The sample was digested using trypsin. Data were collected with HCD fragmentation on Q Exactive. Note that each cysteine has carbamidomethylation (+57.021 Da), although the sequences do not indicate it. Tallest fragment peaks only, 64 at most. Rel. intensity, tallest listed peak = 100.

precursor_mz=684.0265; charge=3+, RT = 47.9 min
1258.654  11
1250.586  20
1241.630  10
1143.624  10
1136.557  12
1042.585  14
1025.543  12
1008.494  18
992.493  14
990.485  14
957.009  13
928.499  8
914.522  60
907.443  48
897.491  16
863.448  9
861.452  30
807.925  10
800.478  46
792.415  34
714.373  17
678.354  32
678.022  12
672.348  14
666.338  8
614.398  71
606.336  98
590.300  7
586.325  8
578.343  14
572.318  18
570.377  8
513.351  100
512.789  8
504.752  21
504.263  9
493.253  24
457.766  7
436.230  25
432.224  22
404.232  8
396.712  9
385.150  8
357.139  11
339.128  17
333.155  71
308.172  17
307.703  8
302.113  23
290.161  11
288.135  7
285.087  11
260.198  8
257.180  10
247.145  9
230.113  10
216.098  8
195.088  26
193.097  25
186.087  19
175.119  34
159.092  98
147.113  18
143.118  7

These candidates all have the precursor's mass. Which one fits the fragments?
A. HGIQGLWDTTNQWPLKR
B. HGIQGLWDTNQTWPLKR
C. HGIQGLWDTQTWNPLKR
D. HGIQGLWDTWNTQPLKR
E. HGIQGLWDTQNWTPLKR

E
b and y ions that find a matching peak: 20 for A, 22 for B, 23 for C, 20 for D and 27 for E.

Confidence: 99%
Annotation: 175.119 -> y1 | 513.351 -> y4 | 257.180 -> y4^2 | 614.398 -> y5 | 307.703 -> y5^2 | 800.478 -> y6 | 914.522 -> y7 | 457.766 -> y7^2 | 1042.585 -> y8 | 1143.624 -> y9 | 572.318 -> y9^2 | 1258.654 -> y10 | 807.925 -> y13^2 | 928.499 -> y15^2 | 957.009 -> y16^2 | 195.088 -> b2 | 308.172 -> b3 | 436.230 -> b4 | 493.253 -> b5 | 606.336 -> b6 | 792.415 -> b7 | 396.712 -> b7^2 | 907.443 -> b8 | 1008.494 -> b9 | 504.752 -> b9^2 | 1136.557 -> b10 | 1250.586 -> b11 | 897.491 -> y7-NH3 | 512.789 -> y8-H2O^2 | 1241.630 -> y10-NH3 | 863.448 -> y14-NH3^2 | 290.161 -> b3-H2O | 990.485 -> b9-H2O | 578.343 -> a6 | 678.022 -> p-H2O^3 | 678.354 -> p-NH3^3 | 186.087 -> int. QG | 230.113 -> int. TQ | 288.135 -> int. WT | 302.113 -> int. WD | 159.092 -> imm W